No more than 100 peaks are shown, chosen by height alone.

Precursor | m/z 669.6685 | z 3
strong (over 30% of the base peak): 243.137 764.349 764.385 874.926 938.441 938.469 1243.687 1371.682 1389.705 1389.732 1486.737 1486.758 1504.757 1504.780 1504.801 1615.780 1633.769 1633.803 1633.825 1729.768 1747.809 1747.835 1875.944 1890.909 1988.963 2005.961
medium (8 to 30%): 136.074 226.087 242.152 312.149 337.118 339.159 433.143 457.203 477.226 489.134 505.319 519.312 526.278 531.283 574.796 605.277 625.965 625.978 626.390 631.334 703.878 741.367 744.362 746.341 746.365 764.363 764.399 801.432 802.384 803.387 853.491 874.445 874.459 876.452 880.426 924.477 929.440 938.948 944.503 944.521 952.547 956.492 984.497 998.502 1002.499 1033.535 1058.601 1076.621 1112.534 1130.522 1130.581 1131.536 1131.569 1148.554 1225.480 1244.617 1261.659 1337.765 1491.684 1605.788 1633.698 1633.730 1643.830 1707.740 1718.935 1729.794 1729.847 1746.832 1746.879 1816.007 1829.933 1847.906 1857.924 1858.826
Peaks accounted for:
mz,ion
136.074,immonium Y
242.152,y2-H2O
243.137,y2-NH3
312.149,b3-H2O
574.796,b9++
631.334,b10++
744.362,b12-NH3++
746.341,y6
764.363,b6
874.445,b14++
929.440,b15-H2O++
938.441,b15++
938.948,b15++ 13C
1033.535,b8
1112.534,y9-H2O
1130.522,y9
1130.581,b9-H2O
1131.536,b9-NH3
1131.569,b9-H2O 13C
1148.554,b9
1243.687,b10-H2O
1244.617,b10-NH3
1261.659,b10
1371.682,b11-H2O
1389.705,b11
1486.737,b12-H2O
1504.757,b12
1605.788,a13
1615.780,b13-H2O
1633.769,b13
1729.794,b14-H2O
1747.835,b14
1847.906,a15
1857.924,b15-H2O
1858.826,b15-NH3
1875.944,b15
Peptide: ESLYRDIRDIQDENQL - 99%
PTMs: none
Elemental formula: C84H135N25O32
Theoretical neutral mass: 2005.9705 Da
Matched intensity: 41%
Bond coverage: 10 of 15
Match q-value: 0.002
Organism: Homo sapiens
Neutral mass: 2005.984 Da

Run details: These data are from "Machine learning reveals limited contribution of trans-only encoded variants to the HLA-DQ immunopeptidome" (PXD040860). Sample organism: Homo sapiens. The sample: run type: fraction series; strain: IHW09063; material: HLA-homozygous B lymphoblastoid cells; medium: RPMI with 15% fetal bovine serum and sodium pyruvate; extract: HLA-DQ-bound peptides (SPVL3 antibody affinity eluate); fraction: RP-HPLC fraction 22. Protease treatment was omitted before the peptides were measured. Measured on TripleTOF 5600.